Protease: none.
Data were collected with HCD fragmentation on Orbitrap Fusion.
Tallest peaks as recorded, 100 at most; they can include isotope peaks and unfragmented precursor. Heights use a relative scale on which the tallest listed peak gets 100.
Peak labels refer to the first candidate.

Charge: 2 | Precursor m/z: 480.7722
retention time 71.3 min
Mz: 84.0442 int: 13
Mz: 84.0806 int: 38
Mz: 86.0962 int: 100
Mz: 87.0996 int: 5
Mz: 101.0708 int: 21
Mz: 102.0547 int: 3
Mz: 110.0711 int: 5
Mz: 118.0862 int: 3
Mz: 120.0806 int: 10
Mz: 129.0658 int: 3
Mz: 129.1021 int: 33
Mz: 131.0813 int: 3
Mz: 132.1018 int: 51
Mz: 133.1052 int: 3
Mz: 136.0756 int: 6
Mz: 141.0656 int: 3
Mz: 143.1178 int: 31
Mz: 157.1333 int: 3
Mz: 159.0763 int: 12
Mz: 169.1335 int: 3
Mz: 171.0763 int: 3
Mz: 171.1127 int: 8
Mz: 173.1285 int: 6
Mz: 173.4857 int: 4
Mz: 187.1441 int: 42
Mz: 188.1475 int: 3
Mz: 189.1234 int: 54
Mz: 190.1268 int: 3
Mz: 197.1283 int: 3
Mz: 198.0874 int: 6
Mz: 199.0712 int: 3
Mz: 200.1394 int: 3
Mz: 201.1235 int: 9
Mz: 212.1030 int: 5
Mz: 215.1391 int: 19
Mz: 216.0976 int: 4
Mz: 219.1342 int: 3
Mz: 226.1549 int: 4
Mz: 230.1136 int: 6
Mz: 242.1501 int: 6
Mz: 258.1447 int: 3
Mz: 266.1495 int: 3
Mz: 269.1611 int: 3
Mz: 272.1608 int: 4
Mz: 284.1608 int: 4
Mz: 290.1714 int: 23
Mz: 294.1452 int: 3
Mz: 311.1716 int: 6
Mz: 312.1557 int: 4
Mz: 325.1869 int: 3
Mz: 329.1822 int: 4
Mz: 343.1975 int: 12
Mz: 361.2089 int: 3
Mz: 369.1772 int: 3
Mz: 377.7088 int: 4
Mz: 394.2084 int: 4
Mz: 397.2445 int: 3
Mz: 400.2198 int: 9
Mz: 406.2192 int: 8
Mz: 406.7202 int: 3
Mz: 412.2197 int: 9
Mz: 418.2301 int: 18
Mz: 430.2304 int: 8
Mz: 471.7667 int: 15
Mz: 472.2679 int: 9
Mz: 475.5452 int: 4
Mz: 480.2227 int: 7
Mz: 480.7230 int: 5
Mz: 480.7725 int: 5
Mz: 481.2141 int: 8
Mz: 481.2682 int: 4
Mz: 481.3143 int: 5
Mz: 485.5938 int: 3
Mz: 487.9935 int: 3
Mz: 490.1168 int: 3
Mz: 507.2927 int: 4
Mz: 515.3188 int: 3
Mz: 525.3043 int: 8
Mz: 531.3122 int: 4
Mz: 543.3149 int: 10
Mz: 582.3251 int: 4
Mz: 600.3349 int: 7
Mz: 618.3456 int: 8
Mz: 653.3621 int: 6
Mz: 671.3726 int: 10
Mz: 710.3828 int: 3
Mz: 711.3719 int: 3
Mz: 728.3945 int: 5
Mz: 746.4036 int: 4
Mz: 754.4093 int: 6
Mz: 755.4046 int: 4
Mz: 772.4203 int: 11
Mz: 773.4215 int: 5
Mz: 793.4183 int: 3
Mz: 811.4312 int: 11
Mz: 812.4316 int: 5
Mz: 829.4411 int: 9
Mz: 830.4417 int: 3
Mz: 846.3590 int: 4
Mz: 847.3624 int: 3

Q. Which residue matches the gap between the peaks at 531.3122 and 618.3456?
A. The gap comes to 87.0334. The residue that fits is serine (S), residue mass 87.0320.

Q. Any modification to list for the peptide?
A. No.

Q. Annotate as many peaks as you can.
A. 84.0442 (imm(Q-NH3)) | 86.0962 (imm(L/I)) | 87.0996 (imm(L/I) iso1) | 101.0708 (imm(Q)) | 129.0658 (int GA) | 131.0813 (int TG-CO) | 132.1018 (y1) | 133.1052 (y1 iso1) | 141.0656 (int TG-H2O) | 159.0763 (int TG) | 171.1127 (y2-H2O) | 173.1285 (int SL-CO) | 187.1441 (a2) | 188.1475 (a2 iso1) | 189.1234 (y2) | 190.1268 (y2 iso1) | 197.1283 (b2-H2O) | 198.0874 (int QS-H2O) | 201.1235 (int SL) | 212.1030 (int GAT-H2O) | 215.1391 (b2) | 216.0976 (int QS) | 230.1136 (int GAT) | 242.1501 (int LQ) | 258.1447 (int SLG) | 272.1608 (y3-H2O) | 290.1714 (y3) | 311.1716 (int LQS-H2O) | 325.1869 (b3-H2O) | 329.1822 (int LQS) | 343.1975 (b3) | 361.2089 (y4) | 400.2198 (y5-H2O) | 412.2197 (b4-H2O) | 418.2301 (y5) | 430.2304 (b4) | 471.7667 (prec-H2O++) | 472.2679 (prec-H2O++ iso1) | 480.7725 (prec++) | 515.3188 (a5) | 525.3043 (b5-H2O) | 531.3122 (y6) | 543.3149 (b5) | 582.3251 (b6-H2O) | 600.3349 (b6) | 618.3456 (y7) | 653.3621 (b7-H2O) | 671.3726 (b7) | 728.3945 (y8-H2O) | 746.4036 (y8) | 754.4093 (b8-H2O) | 772.4203 (b8) | 773.4215 (b8 iso1) | 811.4312 (b9-H2O) | 812.4316 (b9-H2O iso1) | 829.4411 (b9) | 830.4417 (b9 iso1)

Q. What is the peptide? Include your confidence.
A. TLQSLGATGL
Conf.: very strong
Also possible: -

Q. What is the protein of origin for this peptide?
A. Interferon alpha-inducible protein 27, mitochondrial (IFI27, P40305), residues 90 to 99.

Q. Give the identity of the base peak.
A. The peak at m/z 86.0962 is imm(L/I): the immonium ion of leucine or isoleucine.

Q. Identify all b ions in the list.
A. b2, b3, b4, b5, b6, b7, b8 and b9.